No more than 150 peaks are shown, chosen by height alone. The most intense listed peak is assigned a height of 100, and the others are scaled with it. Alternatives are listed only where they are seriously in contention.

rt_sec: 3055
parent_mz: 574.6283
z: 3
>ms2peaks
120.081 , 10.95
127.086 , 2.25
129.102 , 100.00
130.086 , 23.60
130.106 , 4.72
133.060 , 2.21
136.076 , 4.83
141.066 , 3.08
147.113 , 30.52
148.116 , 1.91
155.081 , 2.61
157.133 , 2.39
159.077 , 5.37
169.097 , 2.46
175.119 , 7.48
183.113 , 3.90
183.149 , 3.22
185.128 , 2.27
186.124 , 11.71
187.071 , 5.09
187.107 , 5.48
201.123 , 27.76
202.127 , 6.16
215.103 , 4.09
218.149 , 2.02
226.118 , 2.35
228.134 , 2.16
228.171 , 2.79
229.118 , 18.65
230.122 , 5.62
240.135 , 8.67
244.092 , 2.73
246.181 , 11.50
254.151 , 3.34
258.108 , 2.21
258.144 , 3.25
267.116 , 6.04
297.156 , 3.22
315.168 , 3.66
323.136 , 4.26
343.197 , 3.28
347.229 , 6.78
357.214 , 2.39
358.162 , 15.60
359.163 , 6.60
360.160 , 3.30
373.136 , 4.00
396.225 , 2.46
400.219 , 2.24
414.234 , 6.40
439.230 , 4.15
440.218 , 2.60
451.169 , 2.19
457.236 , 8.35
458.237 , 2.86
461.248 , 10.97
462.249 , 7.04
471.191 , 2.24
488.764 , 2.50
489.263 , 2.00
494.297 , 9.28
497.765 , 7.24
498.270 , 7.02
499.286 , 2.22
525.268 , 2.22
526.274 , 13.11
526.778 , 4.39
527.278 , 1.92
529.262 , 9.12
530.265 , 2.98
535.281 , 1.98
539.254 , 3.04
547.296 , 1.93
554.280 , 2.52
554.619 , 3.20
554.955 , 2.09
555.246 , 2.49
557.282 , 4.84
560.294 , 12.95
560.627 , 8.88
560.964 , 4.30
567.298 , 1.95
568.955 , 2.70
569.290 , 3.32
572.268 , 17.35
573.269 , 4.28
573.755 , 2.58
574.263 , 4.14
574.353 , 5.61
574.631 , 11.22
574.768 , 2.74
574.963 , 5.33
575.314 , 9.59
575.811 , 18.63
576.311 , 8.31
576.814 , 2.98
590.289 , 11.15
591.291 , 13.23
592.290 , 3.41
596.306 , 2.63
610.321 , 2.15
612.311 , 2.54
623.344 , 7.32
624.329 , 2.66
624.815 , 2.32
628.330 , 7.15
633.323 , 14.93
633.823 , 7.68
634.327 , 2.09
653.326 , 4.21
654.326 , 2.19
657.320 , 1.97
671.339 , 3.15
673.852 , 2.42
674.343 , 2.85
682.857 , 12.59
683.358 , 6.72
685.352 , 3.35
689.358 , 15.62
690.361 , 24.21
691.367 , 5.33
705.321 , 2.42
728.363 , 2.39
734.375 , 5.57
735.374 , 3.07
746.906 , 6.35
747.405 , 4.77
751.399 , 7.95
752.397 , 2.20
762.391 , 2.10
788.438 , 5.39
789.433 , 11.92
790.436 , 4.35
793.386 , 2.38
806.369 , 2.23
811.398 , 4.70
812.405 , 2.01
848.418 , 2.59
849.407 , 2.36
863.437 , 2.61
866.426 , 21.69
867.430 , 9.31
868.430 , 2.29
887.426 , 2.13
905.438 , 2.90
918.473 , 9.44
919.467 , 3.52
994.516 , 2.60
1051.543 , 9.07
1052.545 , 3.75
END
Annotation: immonium F at 120.08; y1-H2O at 129.10; y1-NH3 at 130.09; y1-H2O isotope at 130.11; y1 at 147.11; y1 isotope at 148.12; y2-H2O at 228.17; y2 at 246.18; KVD internal at 343.20; y3 at 347.23; EKV internal at 357.21; DQE internal at 373.14; DVGK internal at 400.22; b4-H2O at 439.23; b4-NH3 at 440.22; y8-H2O^2+ at 488.76; y8-H2O^2+ isotope at 489.26; y4 at 494.30; y8^2+ at 497.77; y13^3+ at 498.27; y9^2+ at 526.27; y9^2+ isotope at 526.78; y9^2+ 2nd isotope at 527.28; b5-NH3 at 555.25; y10-NH3^2+ at 567.30; prec-NH3^3+ at 568.96; prec-NH3^3+ isotope at 569.29; b5 at 572.27; b5 isotope at 573.27; prec^3+ at 574.63; prec^3+ isotope at 574.96; y5 at 623.34; y11-NH3^2+ at 624.82; y11^2+ at 633.32; y11^2+ isotope at 633.82; y11^2+ 2nd isotope at 634.33; b6-H2O at 653.33; b6-H2O isotope at 654.33; b6 at 671.34; y12-H2O^2+ at 673.85; y12-NH3^2+ at 674.34; y12^2+ at 682.86; y12^2+ isotope at 683.36; b7 at 728.36; y6-NH3 at 734.38; y6-NH3 isotope at 735.37; y13^2+ at 746.91; y13^2+ isotope at 747.41; y6 at 751.40; y6 isotope at 752.40; y7-H2O at 848.42; y7-NH3 at 849.41; y7 at 866.43; y7 isotope at 867.43; y7 2nd isotope at 868.43; y8 at 994.52; y9 at 1051.54; y9 isotope at 1052.55
Match: (+43.01)-GEKVDVGKDQEFTVK
Certainty: 99%
Calculated monoisotopic mass: 1720.8632 Da | Precursor error: -0.1 ppm | Protein match: Filamin-A (FLNA, P21333) | Taxon: Homo sapiens

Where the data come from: The sample derives from Homo sapiens. Recorded for this sample: material: saphenous vein tissue; clinical group: varicose vein; extract: 4 M guanidine hydrochloride extract. Fragmentation: HCD.